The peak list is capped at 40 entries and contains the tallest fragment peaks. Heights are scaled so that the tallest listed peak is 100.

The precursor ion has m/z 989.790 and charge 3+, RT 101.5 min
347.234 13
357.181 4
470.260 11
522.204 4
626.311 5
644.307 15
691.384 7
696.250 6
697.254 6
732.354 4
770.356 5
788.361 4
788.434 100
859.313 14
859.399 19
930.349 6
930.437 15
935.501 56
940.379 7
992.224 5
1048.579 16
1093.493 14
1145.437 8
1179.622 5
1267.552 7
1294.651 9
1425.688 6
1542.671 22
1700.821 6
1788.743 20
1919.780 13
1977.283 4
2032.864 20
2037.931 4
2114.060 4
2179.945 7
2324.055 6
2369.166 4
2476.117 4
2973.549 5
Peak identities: 691.384 = y6, 788.434 = y7, 935.501 = y8, 1048.579 = y9, 1179.622 = y10, 1294.651 = y11, 1425.688 = y12, 1700.821 = y14, 2037.931 = y16, 2324.055 = y20, 357.181 = b3, 470.260 = b4, 644.307 = b5, 788.361 = b7, 859.399 = b8, 930.437 = b9, 1093.493 = b10, 1267.552 = b11, 1542.671 = b13, 1788.743 = b15, 1919.780 = b16, 2032.864 = b17, 2179.945 = b18, 770.356 = b7-H2O, 522.204 = int. QFMD
Candidate: VEQLC(pam)SGAAYC(pam)QFMDMLFPGC(pam)ISLK [99%]
Mods: propionamide on C5, propionamide on C11 and propionamide on C21
Chemical formula: C130H203N31O38S5
Matched intensity: 80%
Protein match: Microtubule-associated protein RP/EB family member 2 (MAPRE2, Q15555)
Neutral mass: 2966.348 Da
Residues whose order the peaks leave open: V1-Q3, S6-G7, Q12-F13, G20-K25

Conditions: Material from Homo sapiens was analysed. Recorded for this sample: material: cerebral cortex; clinical group: chronic traumatic encephalopathy; extract: sarkosyl-insoluble fraction. Protein cleavage by trypsin. Spectrometer: timsTOF Pro.